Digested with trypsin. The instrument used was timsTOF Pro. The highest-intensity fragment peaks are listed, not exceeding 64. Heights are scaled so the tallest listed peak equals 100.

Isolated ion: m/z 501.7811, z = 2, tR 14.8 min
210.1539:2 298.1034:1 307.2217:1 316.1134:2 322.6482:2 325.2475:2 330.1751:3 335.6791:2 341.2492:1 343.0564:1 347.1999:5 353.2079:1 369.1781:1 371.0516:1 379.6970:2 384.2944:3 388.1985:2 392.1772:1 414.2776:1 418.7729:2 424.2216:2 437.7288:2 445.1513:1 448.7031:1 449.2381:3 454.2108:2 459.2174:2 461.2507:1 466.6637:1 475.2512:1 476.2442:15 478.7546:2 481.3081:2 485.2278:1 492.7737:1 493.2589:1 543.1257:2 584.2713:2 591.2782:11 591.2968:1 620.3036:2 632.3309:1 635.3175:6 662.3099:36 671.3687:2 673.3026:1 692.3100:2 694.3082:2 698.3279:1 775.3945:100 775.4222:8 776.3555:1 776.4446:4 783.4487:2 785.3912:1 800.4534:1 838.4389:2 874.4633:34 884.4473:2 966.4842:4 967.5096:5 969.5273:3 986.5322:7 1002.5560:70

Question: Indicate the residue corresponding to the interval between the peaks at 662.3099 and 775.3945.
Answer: A difference of 113.0846 is observed; it matches leucine or isoleucine (L/I), residue mass 113.0841.

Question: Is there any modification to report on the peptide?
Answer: Negative.

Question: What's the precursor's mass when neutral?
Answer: M = (m/z − 1.00728) × 2 = 1001.548 Da.

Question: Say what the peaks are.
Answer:
298.1034 → int ADE-H2O
316.1134 → int ADE
322.6482 → y6-H2O++
330.1751 → y3-NH3+
341.2492 → b3+
347.1999 → y3+
388.1985 → y7++
437.7288 → y8++
459.2174 → y4-NH3+
476.2442 → y4+
492.7737 → prec-H2O++
591.2782 → y5+
662.3099 → y6+
775.3945 → y7+
874.4633 → y8+
1002.5560 → prec+

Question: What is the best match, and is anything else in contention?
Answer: KVLADEATR
Chance of being right: 0.99
Not ruled out: none close

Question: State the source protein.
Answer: Tyrosine--tRNA ligase (tyrS, B8GWL9), residues 303 to 311.

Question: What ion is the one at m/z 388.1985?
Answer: The peak at m/z 388.1985 is y7++: the last 7 residues (LADEATR), charge 2+.